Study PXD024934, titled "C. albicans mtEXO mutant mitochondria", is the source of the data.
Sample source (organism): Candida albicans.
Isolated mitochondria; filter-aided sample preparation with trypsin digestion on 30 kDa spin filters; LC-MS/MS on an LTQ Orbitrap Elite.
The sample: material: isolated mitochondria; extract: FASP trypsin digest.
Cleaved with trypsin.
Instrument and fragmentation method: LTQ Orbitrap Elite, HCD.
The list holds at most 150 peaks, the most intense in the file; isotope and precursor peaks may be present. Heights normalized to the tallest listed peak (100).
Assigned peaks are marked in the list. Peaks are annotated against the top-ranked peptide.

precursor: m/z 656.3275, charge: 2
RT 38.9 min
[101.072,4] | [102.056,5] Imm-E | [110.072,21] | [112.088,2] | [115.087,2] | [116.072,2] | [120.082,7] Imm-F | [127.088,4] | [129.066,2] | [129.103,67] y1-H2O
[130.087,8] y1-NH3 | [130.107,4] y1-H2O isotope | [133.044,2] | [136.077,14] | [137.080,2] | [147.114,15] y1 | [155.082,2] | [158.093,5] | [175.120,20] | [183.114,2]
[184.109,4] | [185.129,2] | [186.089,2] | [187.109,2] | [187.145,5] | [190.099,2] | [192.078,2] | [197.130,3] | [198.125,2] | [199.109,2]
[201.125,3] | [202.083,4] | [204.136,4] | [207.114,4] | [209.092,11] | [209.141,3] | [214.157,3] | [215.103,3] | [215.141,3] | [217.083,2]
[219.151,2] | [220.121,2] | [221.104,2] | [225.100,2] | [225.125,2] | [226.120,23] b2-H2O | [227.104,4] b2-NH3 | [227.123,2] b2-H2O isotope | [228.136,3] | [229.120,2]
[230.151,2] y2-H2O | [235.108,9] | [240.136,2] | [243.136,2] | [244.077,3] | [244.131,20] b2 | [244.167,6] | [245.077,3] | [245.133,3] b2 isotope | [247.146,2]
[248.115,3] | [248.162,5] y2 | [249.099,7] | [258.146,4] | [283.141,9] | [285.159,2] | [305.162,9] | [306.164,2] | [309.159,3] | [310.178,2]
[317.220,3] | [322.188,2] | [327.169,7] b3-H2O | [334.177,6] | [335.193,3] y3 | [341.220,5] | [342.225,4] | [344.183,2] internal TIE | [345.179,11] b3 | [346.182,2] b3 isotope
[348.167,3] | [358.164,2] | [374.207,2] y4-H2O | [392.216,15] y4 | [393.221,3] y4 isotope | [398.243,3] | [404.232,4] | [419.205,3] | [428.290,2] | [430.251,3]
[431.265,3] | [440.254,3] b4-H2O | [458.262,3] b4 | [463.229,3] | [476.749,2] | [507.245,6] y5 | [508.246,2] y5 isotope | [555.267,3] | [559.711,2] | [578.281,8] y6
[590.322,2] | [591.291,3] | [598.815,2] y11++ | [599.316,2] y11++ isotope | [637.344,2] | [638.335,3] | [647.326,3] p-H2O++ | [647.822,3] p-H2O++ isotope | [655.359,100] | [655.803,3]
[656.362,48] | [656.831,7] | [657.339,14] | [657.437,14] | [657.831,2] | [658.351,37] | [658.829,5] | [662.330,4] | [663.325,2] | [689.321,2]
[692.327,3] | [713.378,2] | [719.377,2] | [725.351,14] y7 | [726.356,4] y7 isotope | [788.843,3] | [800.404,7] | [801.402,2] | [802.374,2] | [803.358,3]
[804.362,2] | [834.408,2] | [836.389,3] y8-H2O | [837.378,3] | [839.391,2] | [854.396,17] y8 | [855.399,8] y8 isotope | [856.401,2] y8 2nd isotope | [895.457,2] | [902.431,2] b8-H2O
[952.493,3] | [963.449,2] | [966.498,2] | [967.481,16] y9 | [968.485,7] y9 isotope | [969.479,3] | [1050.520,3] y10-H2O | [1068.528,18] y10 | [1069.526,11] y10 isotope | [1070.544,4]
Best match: DKTIEFADGSTK
Est. probability: 0.99
Molecular formula: C56H90N14O22 | Error: +3.8 ppm | Cleavages seen: 11 of 11 | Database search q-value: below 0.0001 | Neutral mass: 1310.640 Da | Residues the ladder does not order: none